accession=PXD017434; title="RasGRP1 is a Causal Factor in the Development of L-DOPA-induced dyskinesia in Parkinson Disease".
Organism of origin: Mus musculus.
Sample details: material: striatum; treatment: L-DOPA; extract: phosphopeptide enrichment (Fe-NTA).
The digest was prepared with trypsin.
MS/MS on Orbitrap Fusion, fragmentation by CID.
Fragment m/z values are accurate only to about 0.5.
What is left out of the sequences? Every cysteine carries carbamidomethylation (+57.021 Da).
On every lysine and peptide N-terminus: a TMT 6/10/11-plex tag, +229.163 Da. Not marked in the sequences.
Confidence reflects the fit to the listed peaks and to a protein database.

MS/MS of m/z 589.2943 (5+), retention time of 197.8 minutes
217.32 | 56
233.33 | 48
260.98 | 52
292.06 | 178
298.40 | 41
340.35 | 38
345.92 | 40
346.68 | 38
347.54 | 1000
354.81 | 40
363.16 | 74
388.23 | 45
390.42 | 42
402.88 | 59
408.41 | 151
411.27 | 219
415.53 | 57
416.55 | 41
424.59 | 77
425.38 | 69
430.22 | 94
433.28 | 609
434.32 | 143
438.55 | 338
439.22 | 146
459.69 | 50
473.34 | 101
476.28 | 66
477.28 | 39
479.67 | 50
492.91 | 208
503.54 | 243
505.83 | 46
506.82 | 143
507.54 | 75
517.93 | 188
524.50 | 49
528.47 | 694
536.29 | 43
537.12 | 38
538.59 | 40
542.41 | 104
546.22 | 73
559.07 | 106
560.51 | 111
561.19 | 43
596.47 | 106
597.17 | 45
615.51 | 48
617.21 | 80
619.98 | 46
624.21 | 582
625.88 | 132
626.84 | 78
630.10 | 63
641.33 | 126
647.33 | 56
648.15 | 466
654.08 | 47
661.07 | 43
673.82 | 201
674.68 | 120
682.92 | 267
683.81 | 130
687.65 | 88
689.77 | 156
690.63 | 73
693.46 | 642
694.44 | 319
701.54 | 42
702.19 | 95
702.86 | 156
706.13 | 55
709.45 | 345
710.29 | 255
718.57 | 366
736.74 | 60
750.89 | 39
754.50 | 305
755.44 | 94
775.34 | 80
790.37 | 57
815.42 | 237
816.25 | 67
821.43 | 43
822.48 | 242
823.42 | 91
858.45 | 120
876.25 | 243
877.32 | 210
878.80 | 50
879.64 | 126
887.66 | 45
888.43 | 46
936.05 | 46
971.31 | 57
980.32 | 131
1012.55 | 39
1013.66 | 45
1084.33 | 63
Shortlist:
  TFCGTPDY(ph)IAPEIIAYQPYGK, 0.45
  TFCGT(ph)PDYIAPEIIAYQPYGK, 0.35
  T(ph)FCGTPDYIAPEIIAYQPYGK, 0.15
Annotation, taking the likeliest candidate: 433.28 (y2) | 596.47 (y3) | 693.46 (y4) | 347.54 (y4^2) | 821.43 (y5) | 411.27 (y5^2) | 492.91 (y6^2) | 528.47 (y7^2) | 641.33 (y9^2) | 706.13 (y10^2) | 754.50 (y11^2) | 718.57 (b10^2) | 709.45 (b10-18^2) | 822.48 (b12-18^2) | 434.32 (y2 iso1) | 694.44 (y4 iso1)